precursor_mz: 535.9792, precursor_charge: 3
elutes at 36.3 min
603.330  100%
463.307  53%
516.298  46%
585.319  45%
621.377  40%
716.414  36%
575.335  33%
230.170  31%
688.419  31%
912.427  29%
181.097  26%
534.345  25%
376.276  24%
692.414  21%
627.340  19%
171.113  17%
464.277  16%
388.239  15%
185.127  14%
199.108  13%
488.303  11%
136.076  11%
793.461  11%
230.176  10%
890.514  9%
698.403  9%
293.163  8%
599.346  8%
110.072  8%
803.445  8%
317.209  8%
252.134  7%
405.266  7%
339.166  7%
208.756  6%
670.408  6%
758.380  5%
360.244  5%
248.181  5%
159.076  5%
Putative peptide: [TMT6plex]-GTQSLPTASASK[TMT6plex]
Est. probability: 99%
Elemental formula: C63[13C]8H122N16[15N]2O23
Calculated monoisotopic mass: 1604.9139 Da
Error: +1.1 ppm
Organism: Homo sapiens
Measured neutral mass: 1604.916 Da
What each peak is: 159.076: int. AS; 171.113: int. PT-CO; 181.097: int. PT-H2O; 199.108: int. PT; 230.170: whole tag; 360.244: a_2+; 376.276: y_1+; 388.239: b_2+; 463.307: y_2+; 488.303: a_3+; 516.298: b_3+; 534.345: y_3+; 575.335: a_4+; 585.319: b_4-H2O+; 603.330: b_4+; 621.377: y_4+; 688.419: a_5+; 692.414: y_5+; 698.403: b_5-H2O+; 716.414: b_5+; 793.461: y_6+; 890.514: y_7+

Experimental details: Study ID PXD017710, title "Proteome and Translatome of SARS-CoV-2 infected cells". Organism: Homo sapiens. Conditions of this sample: run type: fraction series; material: cells; fraction: 5. The sample was digested using trypsin. MS2 spectra: HCD, acquired on Q Exactive HF.